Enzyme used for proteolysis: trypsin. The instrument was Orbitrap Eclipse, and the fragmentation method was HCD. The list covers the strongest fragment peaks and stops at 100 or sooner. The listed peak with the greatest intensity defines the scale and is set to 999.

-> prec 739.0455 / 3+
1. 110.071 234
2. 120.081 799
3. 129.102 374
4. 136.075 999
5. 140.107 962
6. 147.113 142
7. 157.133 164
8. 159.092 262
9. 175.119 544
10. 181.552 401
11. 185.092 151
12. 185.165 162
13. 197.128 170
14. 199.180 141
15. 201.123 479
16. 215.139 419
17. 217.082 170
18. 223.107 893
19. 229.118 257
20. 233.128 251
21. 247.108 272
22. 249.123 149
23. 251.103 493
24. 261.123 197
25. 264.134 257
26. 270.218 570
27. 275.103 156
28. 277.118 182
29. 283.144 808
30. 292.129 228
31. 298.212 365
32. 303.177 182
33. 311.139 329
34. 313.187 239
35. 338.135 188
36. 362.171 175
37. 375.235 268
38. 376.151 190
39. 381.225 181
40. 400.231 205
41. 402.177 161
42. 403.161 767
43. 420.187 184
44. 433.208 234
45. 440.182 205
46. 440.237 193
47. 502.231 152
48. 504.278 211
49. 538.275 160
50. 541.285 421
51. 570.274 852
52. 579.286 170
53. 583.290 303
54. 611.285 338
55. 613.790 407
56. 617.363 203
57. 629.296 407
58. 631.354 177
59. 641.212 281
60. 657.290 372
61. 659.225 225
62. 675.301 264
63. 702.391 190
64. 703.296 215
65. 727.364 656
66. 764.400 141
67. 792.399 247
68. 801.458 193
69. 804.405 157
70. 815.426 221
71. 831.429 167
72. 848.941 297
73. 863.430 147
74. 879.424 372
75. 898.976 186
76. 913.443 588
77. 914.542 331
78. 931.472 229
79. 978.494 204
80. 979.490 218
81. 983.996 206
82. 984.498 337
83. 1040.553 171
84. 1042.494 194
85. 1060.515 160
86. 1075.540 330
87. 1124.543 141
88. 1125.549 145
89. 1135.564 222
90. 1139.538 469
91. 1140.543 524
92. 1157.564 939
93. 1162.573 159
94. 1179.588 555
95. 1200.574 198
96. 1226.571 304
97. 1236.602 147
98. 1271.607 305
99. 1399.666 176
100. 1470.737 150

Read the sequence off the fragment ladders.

The neutral mass of the precursor (m/z 739.0455, 3+) is 2214.115 Da.

y ladder as read from the C-terminus, with water plus a proton (19.018) as the base:
y1 175.119: +156.101 = R
y2 303.177: +128.058 = Q
y3 440.237: +137.060 = H
y4 541.285: +101.048 = T
y5 727.364: +186.079 = W
y6 913.443: +186.079 = W
y7 1060.515: +147.072 = F
y8 1157.564: +97.049 = P
y9 1271.607: +114.043 = N
y10 1399.666: +128.059 = Q
From the final y ion to the full peptide (MH+): 815.46 = a stretch that the mass alone does not identify

Beginning at a proton (1.007), read the b ions from the N-terminus:
b2 292.129: +291.122 = possibly Q + Y
b3 420.187: +128.058 = Q

Between the cleavages of b 420.187 and y 1399.666, by the precursor mass: 396.28 = a stretch that the mass alone does not identify

What the steps support is <gap 291.122>Q<gap 396.28>QNPFWWTHQR; they leave the rest open.

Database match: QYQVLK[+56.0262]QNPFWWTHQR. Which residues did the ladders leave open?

- QY: calculated 291.122, observed 291.122
- VLK[+56.0262]: calculated 396.274, observed 396.28
Whole peptide: calculated 2214.112 Da, measured 2214.115.

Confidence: probable, 90%
Fragment assignments: 136.08 immonium Y; 1157.56 y8; 120.08 immonium F; 403.16 b3-NH3; 727.36 y5; 913.44 y6; 175.12 y1; 1140.54 y8-NH3; 541.29 y4; 1271.61 y9; 848.94 y12++; 159.09 immonium W; 264.13 a2; 792.40 y11++; 110.07 immonium H; 292.13 b2; 504.28 int(YQVL); 1042.49 y7-H2O; 440.24 y3; 420.19 b3; 303.18 y2; 1399.67 y10; 1040.55 b8-H2O; 579.29 y8++; 402.18 b3-H2O; 1060.52 y7; 275.10 b2-NH3; 502.23 b4-NH3